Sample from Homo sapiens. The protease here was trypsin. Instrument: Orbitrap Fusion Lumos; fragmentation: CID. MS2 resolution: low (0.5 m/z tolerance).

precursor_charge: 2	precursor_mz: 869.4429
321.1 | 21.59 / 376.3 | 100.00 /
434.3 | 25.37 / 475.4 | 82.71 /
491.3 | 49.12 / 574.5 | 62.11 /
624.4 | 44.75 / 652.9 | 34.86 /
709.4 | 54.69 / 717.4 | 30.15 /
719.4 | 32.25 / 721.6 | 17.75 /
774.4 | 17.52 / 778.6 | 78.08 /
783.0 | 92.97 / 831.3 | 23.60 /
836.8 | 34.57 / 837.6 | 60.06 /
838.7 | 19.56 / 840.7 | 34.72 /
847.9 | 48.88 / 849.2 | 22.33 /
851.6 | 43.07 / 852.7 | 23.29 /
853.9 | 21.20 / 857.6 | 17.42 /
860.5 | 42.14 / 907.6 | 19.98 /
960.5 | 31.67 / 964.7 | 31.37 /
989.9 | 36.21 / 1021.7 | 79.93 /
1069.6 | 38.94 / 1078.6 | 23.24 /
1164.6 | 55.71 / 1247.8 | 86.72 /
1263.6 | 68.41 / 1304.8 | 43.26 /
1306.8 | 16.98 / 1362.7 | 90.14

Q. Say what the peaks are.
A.
  376.3 y1
  475.4 y2
  574.5 y3
  721.6 y4
  778.6 y5
  907.6 y6
  964.7 y7
  1021.7 y8
  1247.8 y10
  624.4 y10^2
  1304.8 y11
  652.9 y11^2
  709.4 y12^2
  783.0 y13^2
  321.1 b2
  434.3 b3
  491.3 b4
  717.4 b6
  774.4 b7
  831.3 b8
  960.5 b9
  1164.6 b11
  1263.6 b12
  1362.7 b13
  860.5 p-H2O^2

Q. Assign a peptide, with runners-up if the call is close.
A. (+42.01)-MM(+15.99)LGPEGGEGFVVK(+229.16)
How sure: probable, 85%
Next best: (+42.01)-M(+15.99)MLGPEGGEGFVVK(+229.16) (unlikely, 15%)

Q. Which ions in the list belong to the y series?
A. y1, y2, y3, y4, y5, y6, y7, y8, y10, y11, y12 and y13.

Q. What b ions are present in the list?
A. b2, b3, b4, b6, b7, b8, b9, b11, b12 and b13.

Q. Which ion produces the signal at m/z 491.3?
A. The peak at m/z 491.3 comes from b4, that is, the first 4 residues (MMLG), charge 1+.

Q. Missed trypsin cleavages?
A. Zero missed sites.